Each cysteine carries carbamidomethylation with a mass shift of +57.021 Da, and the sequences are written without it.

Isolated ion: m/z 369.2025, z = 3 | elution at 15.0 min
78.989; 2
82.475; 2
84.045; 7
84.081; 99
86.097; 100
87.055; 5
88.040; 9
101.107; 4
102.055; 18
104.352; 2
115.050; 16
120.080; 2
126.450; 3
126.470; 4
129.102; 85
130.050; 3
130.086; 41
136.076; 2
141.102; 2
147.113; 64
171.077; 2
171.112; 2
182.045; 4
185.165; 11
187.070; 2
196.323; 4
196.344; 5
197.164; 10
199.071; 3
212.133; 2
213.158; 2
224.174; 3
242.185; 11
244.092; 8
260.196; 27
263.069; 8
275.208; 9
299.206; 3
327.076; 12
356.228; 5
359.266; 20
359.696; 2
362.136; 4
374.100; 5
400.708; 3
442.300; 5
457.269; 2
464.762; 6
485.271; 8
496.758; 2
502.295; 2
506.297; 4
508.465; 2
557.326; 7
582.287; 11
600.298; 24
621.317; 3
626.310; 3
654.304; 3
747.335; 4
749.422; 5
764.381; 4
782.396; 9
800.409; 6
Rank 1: KIGGEDM[Oxidation]VIK, 0.99
Theoretical neutral mass: 1104.5849 Da
Error: +0.7 ppm
Explained intensity: 84%
Cleavages seen: 8 of 9
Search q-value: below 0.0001
Source protein: Succinate--CoA ligase [ADP-forming] subunit beta, mitochondrial (SMACR_00014, A0A8S8ZFW9)
Protein's organism: Sordaria macrospora
Order taken from the database: K1-I2
Matched peaks: {"86.097": "imm L/I", "84.081": "imm K-NH3", "129.102": "y1-H2O", "147.113": "y1", "130.086": "y1-NH3", "260.196": "y2", "600.298": "b6", "359.266": "y3", "102.055": "imm E", "115.050": "internal-GG", "185.165": "internal-VI-CO", "582.287": "b6-H2O", "242.185": "b2", "88.040": "imm D", "244.092": "internal-GGE", "263.069": "internal-DM[Oxidation]", "485.271": "b5", "557.326": "y5-CH4SO", "84.045": "imm E-H2O", "800.409": "y8-CH4SO", "356.228": "b4", "87.055": "internal-GG-CO", "442.300": "y4-CH4SO", "506.297": "y4", "747.335": "b7", "101.107": "a1", "362.136": "internal-DM[Oxidation]V", "621.317": "y5", "299.206": "b3", "224.174": "b2-H2O", "171.112": "internal-IG", "187.070": "internal-GE", "141.102": "b3-H2O++", "213.158": "internal-VI"}

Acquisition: Organism of origin: Sordaria macrospora. Sample details: strain: R19027 (wild type); genotype: wild type; genome: PRJNA391581; material: mycelium; time: 7 days; medium: BMM liquid medium; method: trypsin digestion, pH 8. The protein sample was treated with trypsin for digestion.